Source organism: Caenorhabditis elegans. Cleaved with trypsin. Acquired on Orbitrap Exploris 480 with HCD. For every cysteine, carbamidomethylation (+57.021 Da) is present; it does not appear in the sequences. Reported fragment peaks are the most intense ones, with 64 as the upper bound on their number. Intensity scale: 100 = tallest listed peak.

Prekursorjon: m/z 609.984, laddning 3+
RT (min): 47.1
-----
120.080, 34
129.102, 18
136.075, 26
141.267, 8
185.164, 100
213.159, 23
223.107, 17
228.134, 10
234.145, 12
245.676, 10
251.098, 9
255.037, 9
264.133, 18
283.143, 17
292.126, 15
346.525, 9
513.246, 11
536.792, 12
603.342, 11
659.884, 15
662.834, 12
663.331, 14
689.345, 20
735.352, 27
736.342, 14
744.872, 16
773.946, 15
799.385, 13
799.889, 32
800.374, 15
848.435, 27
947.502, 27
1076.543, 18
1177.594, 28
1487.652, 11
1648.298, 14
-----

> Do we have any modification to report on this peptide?
No.

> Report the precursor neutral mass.
1826.930 Da, where the mass equals 3 times (m/z − 1.00728).

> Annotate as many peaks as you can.
234.145: y2+
735.352: y6+
848.435: y7+
947.502: y8+
1076.543: y9+
1177.594: y10+
662.834: y11++
213.159: b2+
129.102: y1-H2O+
799.385: y13-H2O++
799.889: y13-NH3++
185.164: a2+
228.134: internal VQ
264.133: internal QY-CO
292.126: internal QY
120.080: Imm-F
136.075: Imm-Y
663.331: y11++ 13C

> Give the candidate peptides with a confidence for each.
LVQYFTEVLEEDKSK
Confidence: confident, 99%
Alternatives: -